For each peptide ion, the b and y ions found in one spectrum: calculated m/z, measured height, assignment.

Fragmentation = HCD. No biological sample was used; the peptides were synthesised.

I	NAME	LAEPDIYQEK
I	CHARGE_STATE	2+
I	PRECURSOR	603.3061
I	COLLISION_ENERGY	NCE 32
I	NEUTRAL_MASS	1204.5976
#m/z	Relative	Annotation
1092.521	120	y9
1021.484	140	y8
892.441	950	y7
795.388	160	y6
680.361	200	y5
567.277	440	y4
446.724	450	y7^2+
404.214	140	y3
314.171	160	b3
276.155	80	y2
185.128	1000	b2
147.113	50	y1
//

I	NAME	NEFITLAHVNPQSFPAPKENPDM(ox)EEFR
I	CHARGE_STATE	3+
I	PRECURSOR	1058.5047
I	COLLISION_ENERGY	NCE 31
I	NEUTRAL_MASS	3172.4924
#m/z	Relative	Annotation
1766.886	37	b16
1598.796	61	b14
1575.711	195	y13
1478.658	61	y12
1465.711	37	y25^2+
1451.728	49	b13
1407.621	244	y11
1392.177	61	y24^2+
1364.696	37	b12
1335.635	195	y23^2+
1310.568	37	y10
1285.111	98	y22^2+
1236.637	12	b11
1228.569	281	y21^2+
1224.103	37	b22^2+
1193.050	305	y20^2+
1182.473	110	y9
1139.584	305	b10
1124.521	183	y19^2+
1118.063	37	b20^2+
1074.986	268	y18^2+
1061.042	12	b19^2+
1025.542	232	b9
1017.965	244	y17^2+
939.388	195	y7
926.473	183	b8
905.409	61	y15^2+
861.893	85	y14^2+
788.359	317	y13^2+
739.833	37	y12^2+
727.308	195	y5
726.367	61	b13^2+
718.377	73	b6
704.314	524	y11^2+
682.852	37	b12^2+
655.788	12	y10^2+
605.293	159	b5
580.273	12	y4
504.245	183	b4
451.230	61	y3
391.161	1000	b3
322.187	256	y2
244.093	659	b2
226.119	73	y3^2+
175.119	85	y1
//

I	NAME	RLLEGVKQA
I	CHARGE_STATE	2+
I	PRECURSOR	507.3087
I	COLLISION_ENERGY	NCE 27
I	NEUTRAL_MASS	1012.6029
#m/z	Relative	Annotation
796.504	790	b7
668.409	470	b6
569.341	60	b5
512.319	110	b4
502.298	40	y5
462.785	1000	b8^2+
445.277	40	y4
398.756	10	b7^2+
383.277	40	b3
346.208	210	y3
218.114	490	y2
//

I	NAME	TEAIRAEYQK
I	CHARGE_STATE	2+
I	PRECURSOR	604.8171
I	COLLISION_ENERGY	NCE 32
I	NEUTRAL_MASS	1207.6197
#m/z	Relative	Annotation
1107.579	60	y9
1062.521	910	b9
978.537	490	y8
934.463	1000	b8
907.500	170	y7
771.400	960	b7
642.357	80	b6
638.314	70	y5
571.320	150	b5
567.277	40	y4
554.293	160	y9^2+
531.764	30	b9^2+
489.772	380	y8^2+
467.735	50	b8^2+
438.235	240	y3
386.203	70	b7^2+
302.135	310	b3
275.171	140	y2
231.098	690	b2
147.113	650	y1
//

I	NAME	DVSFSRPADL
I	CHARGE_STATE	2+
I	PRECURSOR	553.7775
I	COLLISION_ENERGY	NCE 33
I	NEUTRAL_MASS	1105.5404
#m/z	Relative	Annotation
975.453	29	b9
892.452	1000	y8
860.426	14	b8
805.420	243	y7
692.336	71	b6
658.352	371	y6
571.320	57	y5
415.219	100	y4
302.135	71	b3
247.129	43	y2
215.103	271	b2
132.102	43	y1
//

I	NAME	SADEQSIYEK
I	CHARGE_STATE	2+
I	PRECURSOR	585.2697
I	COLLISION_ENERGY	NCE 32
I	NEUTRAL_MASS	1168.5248
#m/z	Relative	Annotation
1082.500	50	y9
1011.463	1000	y8
896.436	350	y7
767.393	410	y6
639.335	580	y5
618.237	20	b6
552.303	170	y4
541.754	10	y9^2+
531.205	40	b5
439.219	710	y3
403.146	110	b4
384.200	10	y6^2+
276.155	210	y2
274.103	480	b3
159.076	900	b2
147.113	270	y1
//

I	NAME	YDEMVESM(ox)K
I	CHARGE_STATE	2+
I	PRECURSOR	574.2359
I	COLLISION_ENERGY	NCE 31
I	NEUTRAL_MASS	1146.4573
#m/z	Relative	Annotation
984.401	431	y8
869.374	535	y7
740.332	431	y6
609.291	604	y5
539.181	103	b4
510.223	535	y4
408.140	586	b3
381.180	448	y3
305.149	17	y5^2+
294.148	155	y2
279.098	1000	b2
147.113	69	y1
//

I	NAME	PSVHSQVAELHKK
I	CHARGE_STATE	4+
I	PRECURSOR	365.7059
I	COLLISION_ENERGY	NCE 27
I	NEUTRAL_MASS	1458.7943
#m/z	Relative	Annotation
1039.589	50	y9
952.557	20	y8
935.458	120	b9
824.499	270	y7
806.416	160	b8
735.378	170	b7
725.430	950	y6
654.393	770	y5
636.310	190	b6
593.304	20	b11^2+
588.828	770	y10^2+
525.351	560	y4
524.775	120	b10^2+
520.298	440	y9^2+
476.782	50	y8^2+
454.921	950	y12^3+
438.570	170	b12^3+
425.910	190	y11^3+
421.219	340	b4
412.753	550	y7^2+
412.267	1000	y3
403.711	270	b8^2+
392.888	690	y10^3+
368.193	510	b7^2+
363.219	560	y6^2+
347.201	50	y9^3+
327.700	90	y5^2+
318.659	590	b6^2+
275.208	550	y2
263.179	780	y4^2+
254.629	150	b5^2+
211.113	670	b4^2+
206.637	320	y3^2+
185.092	160	b2
147.113	300	y1
//

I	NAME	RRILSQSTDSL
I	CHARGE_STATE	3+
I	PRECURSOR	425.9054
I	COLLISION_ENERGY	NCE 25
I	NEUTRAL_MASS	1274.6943
#m/z	Relative	Annotation
572.807	720	b10^2+
529.291	1000	b9^2+
471.778	100	b8^2+
421.254	40	b7^2+
377.738	30	b6^2+
219.134	100	y2
132.102	160	y1
//